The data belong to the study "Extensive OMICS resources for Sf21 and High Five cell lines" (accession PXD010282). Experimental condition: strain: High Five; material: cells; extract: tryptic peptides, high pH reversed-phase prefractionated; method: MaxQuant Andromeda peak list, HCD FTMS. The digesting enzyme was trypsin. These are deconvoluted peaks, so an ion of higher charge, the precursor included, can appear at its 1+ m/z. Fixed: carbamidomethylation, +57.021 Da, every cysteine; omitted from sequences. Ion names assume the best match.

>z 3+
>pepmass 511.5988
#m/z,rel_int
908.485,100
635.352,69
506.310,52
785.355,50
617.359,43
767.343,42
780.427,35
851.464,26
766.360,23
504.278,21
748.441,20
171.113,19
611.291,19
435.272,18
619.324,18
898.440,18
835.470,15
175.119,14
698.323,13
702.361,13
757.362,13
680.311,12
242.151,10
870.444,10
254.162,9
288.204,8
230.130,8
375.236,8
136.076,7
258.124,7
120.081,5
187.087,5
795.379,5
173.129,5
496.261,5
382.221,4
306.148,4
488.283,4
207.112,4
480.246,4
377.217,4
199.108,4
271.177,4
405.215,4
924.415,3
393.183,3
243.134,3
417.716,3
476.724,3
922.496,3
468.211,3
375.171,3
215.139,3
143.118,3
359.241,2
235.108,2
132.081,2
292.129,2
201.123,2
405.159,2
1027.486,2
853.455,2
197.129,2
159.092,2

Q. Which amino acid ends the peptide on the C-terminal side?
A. Arginine, i.e. R.

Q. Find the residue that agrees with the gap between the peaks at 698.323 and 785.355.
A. gap=87.032; residue=serine (S); residue mass=87.032

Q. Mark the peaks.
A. 635.352 -> y5+, 506.310 -> y4+, 785.355 -> b7+, 767.343 -> b7-H2O+, 748.441 -> y6+, 611.291 -> b5+, 435.272 -> y3+, 898.440 -> b8+, 835.470 -> y7+, 175.119 -> y1+, 698.323 -> b6+, 757.362 -> a7+, 680.311 -> b6-H2O+, 870.444 -> a8+, 254.162 -> b2+, 288.204 -> y2+, 120.081 -> imm. F, 173.129 -> internal-SL-CO, 496.261 -> b4+, 382.221 -> b3+, 306.148 -> b5++, 271.177 -> y2-NH3+, 393.183 -> b7++, 243.134 -> internal-LE, 922.496 -> y8+, 215.139 -> internal-LE-CO, 201.123 -> internal-SL, 1027.486 -> b9+

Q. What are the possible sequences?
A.
- RPQNDSSLEAFIR (secure, 99%)

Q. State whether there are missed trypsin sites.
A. It has none.